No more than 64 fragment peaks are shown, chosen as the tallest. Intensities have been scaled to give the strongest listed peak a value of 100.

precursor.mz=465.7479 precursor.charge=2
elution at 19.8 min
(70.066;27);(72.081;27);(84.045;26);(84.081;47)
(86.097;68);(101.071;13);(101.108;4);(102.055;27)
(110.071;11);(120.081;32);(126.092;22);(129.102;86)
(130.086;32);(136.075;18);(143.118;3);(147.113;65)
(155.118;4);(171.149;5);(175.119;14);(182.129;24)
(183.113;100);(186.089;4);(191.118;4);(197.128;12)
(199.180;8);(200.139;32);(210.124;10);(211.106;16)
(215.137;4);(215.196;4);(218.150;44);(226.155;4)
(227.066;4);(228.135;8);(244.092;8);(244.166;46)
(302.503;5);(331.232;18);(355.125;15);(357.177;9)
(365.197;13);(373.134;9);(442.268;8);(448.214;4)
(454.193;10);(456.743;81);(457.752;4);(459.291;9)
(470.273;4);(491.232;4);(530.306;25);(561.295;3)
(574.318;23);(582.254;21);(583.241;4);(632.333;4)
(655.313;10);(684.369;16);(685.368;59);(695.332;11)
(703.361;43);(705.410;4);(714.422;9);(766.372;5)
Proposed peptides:
#1 QVEDQLAK (prob. 99%)
Modifications: none; Chemical formula: C39H67N11O15; Bonds covered: 6 of 7; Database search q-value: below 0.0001; Species: Nasonia vitripennis; Residues whose order the peaks leave open: Q1-V2
Peak labels: 72.081 is V immonium; 84.045 is E-H2O immonium; 84.081 is K-NH3 immonium; 86.097 is L/I immonium; 101.071 is a1; 101.108 is K immonium; 102.055 is E immonium; 129.102 is y1-H2O; 130.086 is y1-NH3; 147.113 is y1; 200.139 is a2; 210.124 is b2-H2O; 211.106 is b2-NH3; 218.150 is y2; 228.135 is b2; 244.092 is internal DQ; 331.232 is y3; 355.125 is internal EDQ-H2O; 357.177 is b3; 373.134 is internal EDQ; 442.268 is y4-NH3; 454.193 is b4-H2O; 456.743 is p-H2O^2+; 459.291 is y4; 574.318 is y5; 582.254 is b5-H2O; 695.332 is b6-H2O; 703.361 is y6; 766.372 is b7-H2O

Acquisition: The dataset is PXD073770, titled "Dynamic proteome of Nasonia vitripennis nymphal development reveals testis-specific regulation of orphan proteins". The analysed material came from Nasonia vitripennis. Protein digestion was performed with trypsin. MS/MS acquired on Q Exactive HF.